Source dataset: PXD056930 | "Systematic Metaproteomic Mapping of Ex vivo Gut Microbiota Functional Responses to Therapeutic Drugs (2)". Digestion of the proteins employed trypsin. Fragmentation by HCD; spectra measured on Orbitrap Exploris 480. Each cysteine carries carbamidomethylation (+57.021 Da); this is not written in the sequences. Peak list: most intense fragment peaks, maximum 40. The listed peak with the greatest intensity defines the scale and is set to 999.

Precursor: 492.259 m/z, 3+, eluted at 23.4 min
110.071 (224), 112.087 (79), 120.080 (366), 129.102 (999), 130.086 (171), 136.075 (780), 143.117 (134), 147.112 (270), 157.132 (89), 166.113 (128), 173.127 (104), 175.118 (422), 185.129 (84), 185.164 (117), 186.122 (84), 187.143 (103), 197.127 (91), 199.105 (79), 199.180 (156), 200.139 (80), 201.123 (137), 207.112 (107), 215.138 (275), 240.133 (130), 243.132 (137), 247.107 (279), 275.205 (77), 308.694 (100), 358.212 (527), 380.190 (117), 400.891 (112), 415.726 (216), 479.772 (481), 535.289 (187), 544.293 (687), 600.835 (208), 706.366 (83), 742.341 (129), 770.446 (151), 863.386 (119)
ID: (-17.03)-QYIEKDAALERR (confidence 99%)
PTMs: cyclisation to pyroglutamate on the N-terminus | Elemental formula: C64H103N19O21 | Calculated monoisotopic mass: 1473.7576 Da | Explained intensity: 55% | Cleavages seen: 7 of 11 | Precursor neutral mass: 1473.755 Da
Peak identities: 112.087 (imm(R-NH3)), 136.075 (imm(Y)), 157.132 (internal-AL-CO), 166.113 (y2++), 175.118 (y1), 185.129 (internal-AL), 215.138 (internal-IE-CO), 243.132 (internal-IE), 247.107 (a2), 358.212 (y6++), 400.891 (y10+++), 415.726 (y7++), 479.772 (y8++), 535.289 (y9-H2O++), 544.293 (y9++), 600.835 (y10++), 742.341 (b6-H2O)